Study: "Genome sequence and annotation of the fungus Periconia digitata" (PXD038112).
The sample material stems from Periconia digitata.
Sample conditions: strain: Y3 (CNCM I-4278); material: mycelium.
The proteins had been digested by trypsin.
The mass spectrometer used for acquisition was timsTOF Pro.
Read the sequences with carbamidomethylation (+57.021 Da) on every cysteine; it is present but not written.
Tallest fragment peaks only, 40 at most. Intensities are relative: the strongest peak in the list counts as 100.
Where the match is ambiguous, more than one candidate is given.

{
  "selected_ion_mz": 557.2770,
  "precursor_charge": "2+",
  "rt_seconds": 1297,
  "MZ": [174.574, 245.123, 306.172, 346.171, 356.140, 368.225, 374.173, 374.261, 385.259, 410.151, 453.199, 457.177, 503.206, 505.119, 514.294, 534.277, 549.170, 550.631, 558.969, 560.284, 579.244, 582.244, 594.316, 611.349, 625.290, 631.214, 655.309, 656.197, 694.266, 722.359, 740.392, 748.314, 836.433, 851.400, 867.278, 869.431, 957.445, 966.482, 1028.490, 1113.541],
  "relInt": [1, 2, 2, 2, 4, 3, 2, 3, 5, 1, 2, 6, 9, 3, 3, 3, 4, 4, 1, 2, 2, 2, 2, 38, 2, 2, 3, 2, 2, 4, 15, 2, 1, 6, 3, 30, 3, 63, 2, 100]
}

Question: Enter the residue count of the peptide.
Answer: 9 residues.

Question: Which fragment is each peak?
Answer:
385.259  y_3
514.294  y_4
611.349  y_5
740.392  y_6
869.431  y_7
966.482  y_8
374.173  b_3
503.206  b_4
368.225  y_3-17
594.316  y_5-17
346.171  a_3
453.199  internal-PEEP

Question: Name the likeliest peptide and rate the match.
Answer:
* FPEEPEPIR	99%

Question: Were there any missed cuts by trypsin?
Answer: None were missed.

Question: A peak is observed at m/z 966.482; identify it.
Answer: m/z 966.482 is assigned as y_8, that is, the last 8 residues (PEEPEPIR), charge 1+.